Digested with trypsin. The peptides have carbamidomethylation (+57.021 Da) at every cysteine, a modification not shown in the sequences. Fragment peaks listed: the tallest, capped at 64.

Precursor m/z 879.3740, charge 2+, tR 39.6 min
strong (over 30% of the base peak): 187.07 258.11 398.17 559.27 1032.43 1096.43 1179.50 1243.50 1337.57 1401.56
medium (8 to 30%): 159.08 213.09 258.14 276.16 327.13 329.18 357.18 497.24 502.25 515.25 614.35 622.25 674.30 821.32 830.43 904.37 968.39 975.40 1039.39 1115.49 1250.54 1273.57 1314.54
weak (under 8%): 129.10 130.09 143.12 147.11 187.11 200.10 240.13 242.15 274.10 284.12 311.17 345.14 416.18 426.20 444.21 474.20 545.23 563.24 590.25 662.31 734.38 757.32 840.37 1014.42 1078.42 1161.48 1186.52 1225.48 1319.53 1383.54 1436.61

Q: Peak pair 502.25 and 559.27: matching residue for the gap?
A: It works out to 57.02, which fits glycine (G) (residue mass 57.02).

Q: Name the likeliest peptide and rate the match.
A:
- DAAVSAFGAM(ox)M(ox)DGPEEK, probability 0.99

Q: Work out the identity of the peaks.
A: 147.11 = y1 | 276.16 = y2 | 502.25 = y4 | 559.27 = y5 | 674.30 = y6 | 1096.43 = y10 | 1243.50 = y11 | 622.25 = y11^2 | 1314.54 = y12 | 1401.56 = y13 | 187.07 = b2 | 258.11 = b3 | 357.18 = b4 | 444.21 = b5 | 515.25 = b6 | 662.31 = b7 | 129.10 = y1-H2O | 130.09 = y1-NH3 | 258.14 = y2-H2O | 904.37 = y8-CH4SO | 1032.43 = y10-CH4SO | 1078.42 = y10-H2O | 1179.50 = y11-CH4SO | 1225.48 = y11-H2O | 590.25 = y11-CH4SO^2 | 1250.54 = y12-CH4SO | 1337.57 = y13-CH4SO | 1383.54 = y13-H2O | 426.20 = b5-H2O | 497.24 = b6-H2O | 159.08 = a2 | 329.18 = a4 | 187.11 = int. VS | 242.15 = int. AAV | 284.12 = int. GPE